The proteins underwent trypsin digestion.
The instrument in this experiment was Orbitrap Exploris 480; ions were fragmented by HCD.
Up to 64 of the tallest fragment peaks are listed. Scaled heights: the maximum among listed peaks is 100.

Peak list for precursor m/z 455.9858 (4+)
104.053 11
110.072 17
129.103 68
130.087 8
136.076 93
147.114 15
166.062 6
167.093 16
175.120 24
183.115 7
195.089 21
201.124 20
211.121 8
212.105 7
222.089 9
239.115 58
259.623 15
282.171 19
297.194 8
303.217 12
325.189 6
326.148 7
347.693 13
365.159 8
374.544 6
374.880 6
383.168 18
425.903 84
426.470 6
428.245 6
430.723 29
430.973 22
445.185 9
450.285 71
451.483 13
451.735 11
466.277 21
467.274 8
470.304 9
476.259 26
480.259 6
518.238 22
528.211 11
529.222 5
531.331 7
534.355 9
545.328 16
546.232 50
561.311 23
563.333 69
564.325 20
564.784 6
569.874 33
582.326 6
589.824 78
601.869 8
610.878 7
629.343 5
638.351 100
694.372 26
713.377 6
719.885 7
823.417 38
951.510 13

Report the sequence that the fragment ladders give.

Precursor at m/z 455.9858 and 4+, hence neutral mass 1819.914 Da.

y ladder, starting at 19.018 for water plus a proton, read from the C-terminus:
y1 175.120: +156.102 = R
y2 303.217: +128.097 = K
y3 466.277: +163.060 = Y
y4 563.333: +97.056 = P
y5 694.372: +131.039 = M
y6 823.417: +129.045 = E
y7 951.510: +128.093 = K
The whole peptide (MH+) lies 869.41 above the last y ion, matching a stretch of undetermined residues

Reading from the N-terminal end, the b series starts at a proton (1.007):
b2 239.115: +238.108 = a gap, perhaps H + T
b3 326.148: +87.033 = S
b4 383.168: +57.020 = G
b5 546.232: +163.064 = Y

Given the precursor mass, the b ion at 546.232 and the y ion at 951.510 break bonds that are 324.19 apart: a stretch of undetermined residues

Reading, N- to C-terminus: <238.108>SGY<324.19>KEMPYKR (unresolved stretches are given as masses).

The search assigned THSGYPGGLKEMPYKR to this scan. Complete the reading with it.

238.108: TH, 238.107 by calculation
324.19: PGGL, 324.180 by calculation
The peptide's calculated mass is 1819.904 Da.

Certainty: near certain, 99%
Assigned peaks: 175.120 y1, 303.217 y2, 466.277 y3, 563.333 y4, 282.171 y4++, 694.372 y5, 347.693 y5++, 823.417 y6, 951.510 y7, 476.259 y7++, 561.311 y9++, 374.544 y9+++, 589.824 y10++, 638.351 y11++, 425.903 y11+++, 719.885 y12++, 480.259 y12+++, 430.723 y15++++, 239.115 b2, 326.148 b3, 383.168 b4, 546.232 b5, 629.343 y11-H2O++, 365.159 b4-H2O, 211.121 a2, 518.238 a5, 451.483 prec-H2O++++, 451.735 prec-NH3++++, 212.105 int PGG, 325.189 int PGGL, 445.185 int HSGY, 582.326 int PGGLKE, 104.053 Imm-M, 110.072 Imm-H, 136.076 Imm-Y, 374.880 y9+++ isotope, 430.973 y15++++ isotope